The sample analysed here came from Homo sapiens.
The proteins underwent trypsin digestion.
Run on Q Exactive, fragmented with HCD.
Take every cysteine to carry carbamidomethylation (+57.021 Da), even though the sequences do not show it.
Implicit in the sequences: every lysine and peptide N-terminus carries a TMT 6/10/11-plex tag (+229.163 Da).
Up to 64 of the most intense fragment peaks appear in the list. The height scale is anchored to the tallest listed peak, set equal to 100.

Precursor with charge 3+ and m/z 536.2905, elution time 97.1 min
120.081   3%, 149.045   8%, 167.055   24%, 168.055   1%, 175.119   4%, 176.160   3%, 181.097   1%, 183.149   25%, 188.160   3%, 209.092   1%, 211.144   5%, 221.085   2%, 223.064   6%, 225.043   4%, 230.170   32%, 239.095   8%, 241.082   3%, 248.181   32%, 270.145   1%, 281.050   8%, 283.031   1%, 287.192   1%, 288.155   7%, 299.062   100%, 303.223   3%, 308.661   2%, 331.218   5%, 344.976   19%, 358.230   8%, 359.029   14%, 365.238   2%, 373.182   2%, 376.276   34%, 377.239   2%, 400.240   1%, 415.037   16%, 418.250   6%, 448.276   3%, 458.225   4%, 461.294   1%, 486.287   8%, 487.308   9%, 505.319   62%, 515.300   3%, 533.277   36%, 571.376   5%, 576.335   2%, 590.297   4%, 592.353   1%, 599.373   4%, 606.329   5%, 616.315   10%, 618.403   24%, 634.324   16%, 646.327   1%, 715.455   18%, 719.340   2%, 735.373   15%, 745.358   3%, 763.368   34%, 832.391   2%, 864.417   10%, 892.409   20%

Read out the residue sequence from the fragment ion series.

The neutral mass of the precursor (m/z 536.2905, 3+) is 1605.850 Da.

Reading the y ions from the C-terminus, with water plus a proton (19.018) as the start:
y1 376.276: +357.258 = K(+229.16)
y2 505.319: +129.043 = E
y3 618.403: +113.084 = L/I
y4 715.455: +97.052 = P
Gap from the last y ion to MH+: 891.40 = an unresolved gap

b-ion ladder, read starting at the N-terminus, from a single proton (1.007):
b1 331.218: +330.211 = T with the terminal +229.16
b2 418.250: +87.032 = S
b3 533.277: +115.027 = D
b4 634.324: +101.047 = T
b5 763.368: +129.044 = E
b6 892.409: +129.041 = E

For the matched peptide, TSDTEEPIEK, the calculated mass is 1605.850 Da. The masses do not tell L from I, so that choice is not read from the ladders.

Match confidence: confident
Labelled peaks:
376.276  y1 +K
505.319  y2 +E
618.403  y3 +I
715.455  y4 +P
358.230  y4^2
331.218  b1 +T
418.250  b2 +S
533.277  b3 +D
634.324  b4 +T
763.368  b5 +E
892.409  b6 +E
487.308  y2-H2O
400.240  b2-H2O
616.315  b4-H2O
745.358  b5-H2O
303.223  a1
606.329  a4
735.373  a5
864.417  a6
183.149  PI-CO internal
211.144  PI internal
230.170  intact tag